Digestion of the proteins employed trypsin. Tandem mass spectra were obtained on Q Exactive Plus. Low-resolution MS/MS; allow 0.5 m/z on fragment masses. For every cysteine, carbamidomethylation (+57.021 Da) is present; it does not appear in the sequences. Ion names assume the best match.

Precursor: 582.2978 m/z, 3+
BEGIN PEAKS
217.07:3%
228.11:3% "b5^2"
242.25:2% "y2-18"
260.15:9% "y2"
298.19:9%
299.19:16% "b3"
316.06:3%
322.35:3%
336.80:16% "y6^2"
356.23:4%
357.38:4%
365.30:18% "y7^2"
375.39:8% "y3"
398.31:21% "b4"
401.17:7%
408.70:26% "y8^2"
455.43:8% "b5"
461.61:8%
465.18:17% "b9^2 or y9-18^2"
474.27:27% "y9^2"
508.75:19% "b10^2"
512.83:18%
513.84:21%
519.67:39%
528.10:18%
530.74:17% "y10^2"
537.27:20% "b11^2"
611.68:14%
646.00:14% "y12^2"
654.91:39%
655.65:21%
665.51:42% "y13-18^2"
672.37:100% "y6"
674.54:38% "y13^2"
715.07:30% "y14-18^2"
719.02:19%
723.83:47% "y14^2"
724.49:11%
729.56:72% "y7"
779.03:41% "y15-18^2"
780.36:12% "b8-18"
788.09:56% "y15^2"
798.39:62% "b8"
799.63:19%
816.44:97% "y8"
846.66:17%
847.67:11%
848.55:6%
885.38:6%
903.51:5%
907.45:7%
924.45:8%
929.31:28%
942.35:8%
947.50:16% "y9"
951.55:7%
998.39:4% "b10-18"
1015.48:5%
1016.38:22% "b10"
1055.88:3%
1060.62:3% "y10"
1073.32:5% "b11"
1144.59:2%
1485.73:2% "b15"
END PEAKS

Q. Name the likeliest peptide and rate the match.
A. GIQVGTEIMSGPEADIK
Assignment confidence: 0.99
Other possibilities: none

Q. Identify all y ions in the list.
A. y2, y3, y6, y7, y8, y9, y10, y12, y13, y14 and y15.